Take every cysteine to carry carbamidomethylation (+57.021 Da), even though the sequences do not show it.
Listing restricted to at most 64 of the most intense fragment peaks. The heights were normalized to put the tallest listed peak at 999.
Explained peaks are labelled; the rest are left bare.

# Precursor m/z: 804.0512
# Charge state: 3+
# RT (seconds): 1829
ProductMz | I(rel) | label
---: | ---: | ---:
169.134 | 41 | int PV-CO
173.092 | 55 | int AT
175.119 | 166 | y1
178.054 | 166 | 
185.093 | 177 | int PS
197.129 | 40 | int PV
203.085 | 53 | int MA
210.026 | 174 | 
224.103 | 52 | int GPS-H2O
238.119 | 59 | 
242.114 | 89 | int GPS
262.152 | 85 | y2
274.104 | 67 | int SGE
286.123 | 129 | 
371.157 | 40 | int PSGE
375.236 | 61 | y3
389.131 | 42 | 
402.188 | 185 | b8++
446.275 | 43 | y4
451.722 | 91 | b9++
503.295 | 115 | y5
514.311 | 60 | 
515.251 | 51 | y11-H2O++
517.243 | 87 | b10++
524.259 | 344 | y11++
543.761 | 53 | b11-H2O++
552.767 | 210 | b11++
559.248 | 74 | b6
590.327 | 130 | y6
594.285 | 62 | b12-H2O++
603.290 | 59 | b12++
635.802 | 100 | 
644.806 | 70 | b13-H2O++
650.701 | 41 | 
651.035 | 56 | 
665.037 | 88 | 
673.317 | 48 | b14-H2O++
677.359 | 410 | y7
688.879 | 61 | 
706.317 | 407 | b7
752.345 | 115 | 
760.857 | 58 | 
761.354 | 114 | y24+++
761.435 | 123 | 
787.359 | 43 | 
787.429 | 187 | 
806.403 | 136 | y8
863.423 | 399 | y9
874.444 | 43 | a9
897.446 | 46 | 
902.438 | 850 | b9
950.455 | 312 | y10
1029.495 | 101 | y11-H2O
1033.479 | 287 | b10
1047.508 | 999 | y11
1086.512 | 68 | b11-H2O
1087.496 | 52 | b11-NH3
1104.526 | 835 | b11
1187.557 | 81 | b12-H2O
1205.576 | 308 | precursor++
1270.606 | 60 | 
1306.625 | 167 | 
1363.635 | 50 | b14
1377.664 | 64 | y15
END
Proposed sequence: KGNSGDFPVMATTGPSGESSGALSR (99%)
Formula: C99H160N30O38S
Error: +3.6 ppm
Cleavages seen: 19 of 24
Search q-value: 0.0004
Neutral mass: 2409.132 Da
Order not shown by the fragments: G2-D6, T13-G14

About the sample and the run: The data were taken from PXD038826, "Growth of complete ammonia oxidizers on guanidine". Sample: Candidatus Nitrospira inopinata. The proteins underwent trypsin digestion. The peptide ions were fragmented by HCD; the mass spectrometer was Q Exactive HF.